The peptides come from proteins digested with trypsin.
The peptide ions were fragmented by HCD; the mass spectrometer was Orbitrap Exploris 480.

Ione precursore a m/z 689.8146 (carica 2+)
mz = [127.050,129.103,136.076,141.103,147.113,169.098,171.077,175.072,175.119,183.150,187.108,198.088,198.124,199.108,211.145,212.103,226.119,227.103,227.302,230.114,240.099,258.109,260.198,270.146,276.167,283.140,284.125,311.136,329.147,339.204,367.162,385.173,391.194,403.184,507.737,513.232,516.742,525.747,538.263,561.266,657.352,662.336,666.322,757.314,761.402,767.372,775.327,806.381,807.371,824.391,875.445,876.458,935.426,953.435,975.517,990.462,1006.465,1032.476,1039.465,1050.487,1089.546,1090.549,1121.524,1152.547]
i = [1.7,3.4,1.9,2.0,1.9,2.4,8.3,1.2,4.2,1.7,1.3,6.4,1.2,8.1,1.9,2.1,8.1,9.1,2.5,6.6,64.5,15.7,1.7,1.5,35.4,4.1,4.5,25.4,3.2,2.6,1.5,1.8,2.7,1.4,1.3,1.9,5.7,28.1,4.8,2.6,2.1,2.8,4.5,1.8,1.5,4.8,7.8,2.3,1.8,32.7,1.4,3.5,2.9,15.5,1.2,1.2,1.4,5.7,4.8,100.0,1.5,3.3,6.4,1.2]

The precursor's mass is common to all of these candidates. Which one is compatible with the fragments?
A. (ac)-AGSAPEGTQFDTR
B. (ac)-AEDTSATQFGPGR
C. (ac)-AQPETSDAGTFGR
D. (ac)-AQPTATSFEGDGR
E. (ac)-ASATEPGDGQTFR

(ac)-AGSAPEGTQFDTR, labeled A.

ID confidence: 99%
Marked peaks: y1 at 175.119; y2 at 276.167; y3 at 391.194; y4 at 538.263; y5 at 666.322; y6 at 767.372; y7 at 824.391; y8 at 953.435; y9 at 1050.487; y9²⁺ at 525.747; y10 at 1121.524; y10²⁺ at 561.266; b2 at 171.077; b3 at 258.109; b4 at 329.147; y7-H2O at 806.381; y7-NH3 at 807.371; y8-H2O at 935.426; y9-H2O at 1032.476; y9-H2O²⁺ at 516.742; b3-H2O at 240.099; b4-H2O at 311.136; a3 at 230.114; internal AP-CO at 141.103; internal AP at 169.098; internal PE-CO at 199.108; internal PE at 227.103; internal PEG at 284.125; internal SAPE at 385.173; internal PEGTQ at 513.232